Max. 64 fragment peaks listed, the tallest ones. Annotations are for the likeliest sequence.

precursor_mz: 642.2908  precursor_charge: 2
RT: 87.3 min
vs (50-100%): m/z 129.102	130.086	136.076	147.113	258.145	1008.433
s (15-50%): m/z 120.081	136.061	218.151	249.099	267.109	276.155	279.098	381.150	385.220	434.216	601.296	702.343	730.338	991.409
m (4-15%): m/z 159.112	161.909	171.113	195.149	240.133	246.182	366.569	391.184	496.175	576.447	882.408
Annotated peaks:
  147.113 y1 +K
  276.155 y2 +E
  391.184 y3 +D
  385.220 b3 +RLD
  601.296 b5 +ES
  730.338 b6 +E
  1008.433 b8 +YD
  129.102 y1-H2O
  130.086 y1-NH3
  258.145 y2-H2O
  991.409 b8-NH3
  702.343 a6
  279.098 internal-YD
  136.076 Imm-Y
First choice: RLDESEYDEK, probability 0.99
Mods: none; Theoretical neutral mass: 1282.5677 Da; Error: -0.5 ppm; Share of listed intensity explained: 70%; Cleavages seen: 6 of 9; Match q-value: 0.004; Observed mass: 1282.567 Da; Stretches of unproven order: R1-D3, E4-S5

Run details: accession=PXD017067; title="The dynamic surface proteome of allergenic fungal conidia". Experimental condition: strain: CEA10; material: resting conidia. Proteins were digested with trypsin. Acquisition was done on Q Exactive.